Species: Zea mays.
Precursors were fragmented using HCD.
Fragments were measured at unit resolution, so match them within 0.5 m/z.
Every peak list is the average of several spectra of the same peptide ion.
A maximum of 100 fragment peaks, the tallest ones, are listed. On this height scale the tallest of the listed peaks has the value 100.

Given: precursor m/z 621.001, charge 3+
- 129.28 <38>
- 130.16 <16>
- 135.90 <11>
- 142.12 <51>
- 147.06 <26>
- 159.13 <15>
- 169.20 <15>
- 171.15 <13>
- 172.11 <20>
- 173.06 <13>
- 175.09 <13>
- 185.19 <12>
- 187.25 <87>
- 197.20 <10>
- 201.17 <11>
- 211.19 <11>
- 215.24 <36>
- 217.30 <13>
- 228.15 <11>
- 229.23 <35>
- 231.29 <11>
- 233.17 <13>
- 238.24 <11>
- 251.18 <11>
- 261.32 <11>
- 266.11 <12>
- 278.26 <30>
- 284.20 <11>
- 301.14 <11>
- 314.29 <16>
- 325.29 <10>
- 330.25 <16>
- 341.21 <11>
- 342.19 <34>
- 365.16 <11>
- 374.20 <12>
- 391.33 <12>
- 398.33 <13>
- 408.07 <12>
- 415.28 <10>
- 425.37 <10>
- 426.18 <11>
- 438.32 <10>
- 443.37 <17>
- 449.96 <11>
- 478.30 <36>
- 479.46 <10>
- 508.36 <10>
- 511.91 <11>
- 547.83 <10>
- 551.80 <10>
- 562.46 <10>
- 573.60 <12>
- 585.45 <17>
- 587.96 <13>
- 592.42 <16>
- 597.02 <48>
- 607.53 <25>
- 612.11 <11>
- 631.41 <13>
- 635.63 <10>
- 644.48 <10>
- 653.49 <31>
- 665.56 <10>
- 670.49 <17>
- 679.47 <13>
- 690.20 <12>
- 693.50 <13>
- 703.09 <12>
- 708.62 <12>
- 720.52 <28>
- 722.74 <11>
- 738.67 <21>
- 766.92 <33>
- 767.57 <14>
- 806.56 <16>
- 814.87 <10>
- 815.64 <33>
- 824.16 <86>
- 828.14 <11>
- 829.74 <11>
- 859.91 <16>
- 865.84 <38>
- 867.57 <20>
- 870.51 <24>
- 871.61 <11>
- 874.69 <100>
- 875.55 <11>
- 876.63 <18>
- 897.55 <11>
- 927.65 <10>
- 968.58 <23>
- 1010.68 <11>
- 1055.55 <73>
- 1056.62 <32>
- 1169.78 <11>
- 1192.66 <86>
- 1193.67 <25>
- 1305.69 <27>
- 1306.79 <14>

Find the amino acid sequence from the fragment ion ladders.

Since the precursor at m/z 621.001 has charge 3+, its neutral mass is 1859.981 Da.

The y ladder begins at 19.018 (water plus a proton) and is read from the C-terminus:
y1 147.06: +128.04 = K/Q
y2 278.26: +131.20 = M
y3 391.33: +113.07 = L/I
y4 478.30: +86.97 = S
y5 607.53: +129.23 = E
y6 720.52: +112.99 = L/I
y7 867.57: +147.05 = F
y8 968.58: +101.01 = T
y9 1055.55: +86.97 = S
y10 1192.66: +137.11 = H
y11 1305.69: +113.03 = L/I
Spacing between the final y ion and MH+: 555.30 = unidentified residues

b ions, from the N-terminus, starting at a proton (1.007):
b2 215.24: +214.23 = a gap that may be D + V, or L/I + T (this step gives no order)
b? 443.37: +228.13 = a gap that may be D + L/I, or E + V, or M + P, or N + N (this step gives no order)
b? 806.56: +363.19 = unidentified residues

From b 443.37, y 1305.69 and the neutral mass: 112.94 = L/I

So far the sequence reads [214.23][228.13]LLHSTFLESLM(K/Q), with masses in place of the unread parts. Leu and Ile weigh the same, so both are written L.

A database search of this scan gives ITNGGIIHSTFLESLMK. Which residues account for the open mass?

Gap 214.23 -> IT (214.132)
Gap 228.13 -> NGG (228.086)
Total: 1859.982 Da calculated, 1859.981 Da from the precursor.

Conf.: 99%
Matched peaks: [(129.28, "y1-H2O"), (147.06, "y1"), (187.25, "a2"), (197.20, "b2-H2O"), (215.24, "b2"), (278.26, "y2"), (391.33, "y3"), (443.37, "b5"), (478.30, "y4"), (479.46, "y4 iso1"), (597.02, "y10²⁺"), (607.53, "y5"), (653.49, "y11²⁺"), (720.52, "y6"), (738.67, "y13²⁺"), (766.92, "y14²⁺"), (806.56, "b8"), (824.16, "y15²⁺"), (867.57, "y7"), (874.69, "y16²⁺"), (968.58, "y8"), (1055.55, "y9"), (1056.62, "y9 iso1"), (1192.66, "y10"), (1193.67, "y10 iso1"), (1305.69, "y11"), (1306.79, "y11 iso1")]